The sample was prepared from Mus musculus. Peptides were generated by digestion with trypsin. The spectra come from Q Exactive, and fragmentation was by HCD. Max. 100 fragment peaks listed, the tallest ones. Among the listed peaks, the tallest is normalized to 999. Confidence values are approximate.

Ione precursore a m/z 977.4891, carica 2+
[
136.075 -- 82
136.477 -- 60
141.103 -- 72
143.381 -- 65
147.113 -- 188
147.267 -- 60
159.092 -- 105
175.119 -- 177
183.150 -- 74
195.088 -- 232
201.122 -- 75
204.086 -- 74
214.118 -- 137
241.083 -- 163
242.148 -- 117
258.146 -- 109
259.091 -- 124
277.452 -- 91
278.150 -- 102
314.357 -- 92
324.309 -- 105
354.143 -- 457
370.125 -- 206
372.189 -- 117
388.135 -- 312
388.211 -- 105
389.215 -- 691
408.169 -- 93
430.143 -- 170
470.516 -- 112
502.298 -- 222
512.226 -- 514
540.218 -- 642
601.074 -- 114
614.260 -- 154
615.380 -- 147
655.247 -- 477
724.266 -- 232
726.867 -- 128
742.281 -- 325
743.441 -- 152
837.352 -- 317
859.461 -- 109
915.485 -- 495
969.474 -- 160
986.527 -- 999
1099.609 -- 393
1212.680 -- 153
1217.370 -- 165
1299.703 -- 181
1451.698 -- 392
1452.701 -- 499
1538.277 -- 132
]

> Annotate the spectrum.
y1 +K at 147.113, y3 +NQ at 389.215, y4 +I at 502.298, y5 +L at 615.380, y6 +Q at 743.441, y8 +GD at 915.485, y9 +A at 986.527, y10 +I at 1099.609, y11 +L at 1212.680, b3 +(pyro)-QQN at 354.143, b4 +W at 540.218, b5 +D at 655.247, b6 +S at 742.281, y2-NH3 at 258.146, y3-NH3 at 372.189, b6-H2O at 724.266, b7-H2O at 837.352, a4 at 512.226, int(SL) at 201.122, int(QL) at 242.148, imm. W at 159.092

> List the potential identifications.
(pyro)-QQNWDSLIAGDQLINQK (confident, 99%)